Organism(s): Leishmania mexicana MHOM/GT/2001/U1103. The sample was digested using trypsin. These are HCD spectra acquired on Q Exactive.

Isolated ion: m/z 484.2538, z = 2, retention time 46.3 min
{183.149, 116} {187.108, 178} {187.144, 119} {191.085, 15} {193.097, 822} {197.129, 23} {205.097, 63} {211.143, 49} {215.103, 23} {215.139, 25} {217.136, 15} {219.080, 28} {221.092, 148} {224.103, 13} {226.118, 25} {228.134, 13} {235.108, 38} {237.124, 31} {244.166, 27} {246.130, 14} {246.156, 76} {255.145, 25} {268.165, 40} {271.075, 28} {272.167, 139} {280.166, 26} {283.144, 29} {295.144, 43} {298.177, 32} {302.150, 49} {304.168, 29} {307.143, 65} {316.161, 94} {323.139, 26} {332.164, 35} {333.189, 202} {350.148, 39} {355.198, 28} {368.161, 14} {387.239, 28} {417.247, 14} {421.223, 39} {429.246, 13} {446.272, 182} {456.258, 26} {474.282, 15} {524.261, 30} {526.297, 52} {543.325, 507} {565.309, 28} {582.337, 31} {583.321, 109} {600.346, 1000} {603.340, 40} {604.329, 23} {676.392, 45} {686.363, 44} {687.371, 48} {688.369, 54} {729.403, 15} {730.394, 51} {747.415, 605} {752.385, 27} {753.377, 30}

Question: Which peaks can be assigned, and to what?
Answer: PL-CO internal 183.149; a2 193.097; FG internal 205.097; PL internal 211.143; b2 221.092; y2 246.156; GPL internal 268.165; y5^2 272.167; PLS-H2O internal 280.166; PLS internal 298.177; FGP internal 302.150; y3-NH3 316.161; y3 333.189; b3-H2O 350.148; GPLS internal 355.198; b3 368.161; y4-NH3 429.246; y4 446.272; y5-NH3 526.297; y5 543.325; y6-H2O 582.337; y6-NH3 583.321; y6 600.346; y7-H2O 729.403; y7-NH3 730.394; y7 747.415

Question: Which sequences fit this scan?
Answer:
#1 GYFGPLSAR: 0.99